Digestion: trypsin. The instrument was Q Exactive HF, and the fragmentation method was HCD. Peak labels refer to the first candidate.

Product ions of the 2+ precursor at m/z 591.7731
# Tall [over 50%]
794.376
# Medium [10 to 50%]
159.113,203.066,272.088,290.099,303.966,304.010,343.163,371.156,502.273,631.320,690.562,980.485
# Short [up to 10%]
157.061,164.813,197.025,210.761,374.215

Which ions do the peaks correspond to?
794.376 → y6
631.320 → y5
272.088 → b3-H2O
290.099 → b3
502.273 → y4
980.485 → y8
371.156 → b4-H2O
203.066 → b2
374.215 → y3

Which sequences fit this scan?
{"SDSVYEQQAR": "secure, 99%"}

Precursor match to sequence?
The mass error is +0.3 ppm, as the calculated m/z is 591.7729.

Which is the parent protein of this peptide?
C-terminal-binding protein 2 (ctbp2a, A0AB32T658), residues 73 to 82.

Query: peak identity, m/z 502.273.
The peak at m/z 502.273 belongs to y4, i.e. the last 4 residues (QQAR), charge 1+.